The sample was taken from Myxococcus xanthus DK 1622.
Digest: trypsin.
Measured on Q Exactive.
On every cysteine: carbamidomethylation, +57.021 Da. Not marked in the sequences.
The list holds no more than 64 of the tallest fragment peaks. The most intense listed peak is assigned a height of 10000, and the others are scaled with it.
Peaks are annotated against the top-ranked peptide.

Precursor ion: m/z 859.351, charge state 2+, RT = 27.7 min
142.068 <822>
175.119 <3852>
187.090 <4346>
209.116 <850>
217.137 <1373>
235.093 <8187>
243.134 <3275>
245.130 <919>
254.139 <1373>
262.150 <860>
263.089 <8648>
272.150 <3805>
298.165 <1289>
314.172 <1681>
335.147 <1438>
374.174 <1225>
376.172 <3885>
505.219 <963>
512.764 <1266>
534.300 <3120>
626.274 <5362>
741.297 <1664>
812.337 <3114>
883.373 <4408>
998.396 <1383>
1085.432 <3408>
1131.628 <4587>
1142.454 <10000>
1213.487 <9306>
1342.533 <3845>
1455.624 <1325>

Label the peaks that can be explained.
- y1 +R, 175.119
- y2 +C, 335.147
- y4 +YQ, 626.274
- y5 +D, 741.297
- y6 +A, 812.337
- y7 +A, 883.373
- y8 +D, 998.396
- y9 +S, 1085.432
- y10 +G, 1142.454
- y11 +A, 1213.487
- y12 +E, 1342.533
- y13 +L, 1455.624
- b2 +MM, 263.089
- b3 +L, 376.172
- b4 +E, 505.219
- a2, 235.093
- int(ML-28), 217.137
- int(LE), 243.134
- int(ML), 245.130
- int(LEA), 314.172
- int(MLE), 374.174

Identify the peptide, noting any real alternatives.
MMLEAGSDAADYQCR - 0.99

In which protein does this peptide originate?
Patatin-like phospholipase family protein (MXAN_4295, Q1D4F3), residues 282 to 296.